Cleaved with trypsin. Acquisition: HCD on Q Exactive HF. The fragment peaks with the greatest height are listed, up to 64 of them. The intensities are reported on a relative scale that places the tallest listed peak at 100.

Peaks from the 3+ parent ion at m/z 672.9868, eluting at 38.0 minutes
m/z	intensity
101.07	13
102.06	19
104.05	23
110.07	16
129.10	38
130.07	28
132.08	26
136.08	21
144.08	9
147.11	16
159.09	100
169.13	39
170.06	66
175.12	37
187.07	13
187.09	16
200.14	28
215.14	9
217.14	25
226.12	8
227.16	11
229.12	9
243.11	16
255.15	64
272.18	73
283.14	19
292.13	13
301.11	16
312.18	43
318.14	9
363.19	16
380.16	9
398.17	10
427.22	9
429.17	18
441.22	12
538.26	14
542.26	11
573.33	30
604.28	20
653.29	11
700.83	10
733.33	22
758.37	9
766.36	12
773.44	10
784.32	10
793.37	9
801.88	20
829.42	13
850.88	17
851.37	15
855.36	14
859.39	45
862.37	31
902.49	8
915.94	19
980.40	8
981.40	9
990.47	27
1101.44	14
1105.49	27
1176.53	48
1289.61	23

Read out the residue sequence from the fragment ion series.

Precursor at m/z 672.9868 and 3+, hence neutral mass 2015.939 Da.

y series, reading in from the C-terminus, initial value water plus a proton (19.018):
y1 175.12: +156.10 = R
y2 312.18: +137.06 = H
y3 441.22: +129.04 = E
y4 604.28: +163.06 = Y
y5 733.33: +129.05 = E
y6 862.37: +129.04 = E
y7 990.47: +128.10 = K
y8 1105.49: +115.02 = D
y9 1176.53: +71.04 = A
y10 1289.61: +113.08 = L/I
What remains between the final y ion and the whole peptide (MH+)? 727.34 = a gap that this step does not resolve

These steps get as far as [727.34 Da]LADKEEYEHR, leaving the gaps open. Read L as L or I.

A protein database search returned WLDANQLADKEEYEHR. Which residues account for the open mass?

727.34 Da is WLDANQ, whose residues add up to 727.329.
Calculated mass 2015.934 Da; observed 2015.939 Da.

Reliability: 99%
Fragment annotation:
175.12  y(1)
312.18  y(2)
441.22  y(3)
604.28  y(4)
733.33  y(5)
862.37  y(6)
990.47  y(7)
1105.49  y(8)
1176.53  y(9)
1289.61  y(10)
766.36  y(12)++
801.88  y(13)++
859.39  y(14)++
915.94  y(15)++
700.83  y(11)-NH3++
793.37  y(13)-NH3++
850.88  y(14)-NH3++
272.18  a(2)
187.07  DA internal
229.12  LD internal
243.11  NQ internal
301.11  DAN internal
429.17  DANQ internal
101.07  imm(Q)
102.06  imm(E)
110.07  imm(H)
136.08  imm(Y)
159.09  imm(W)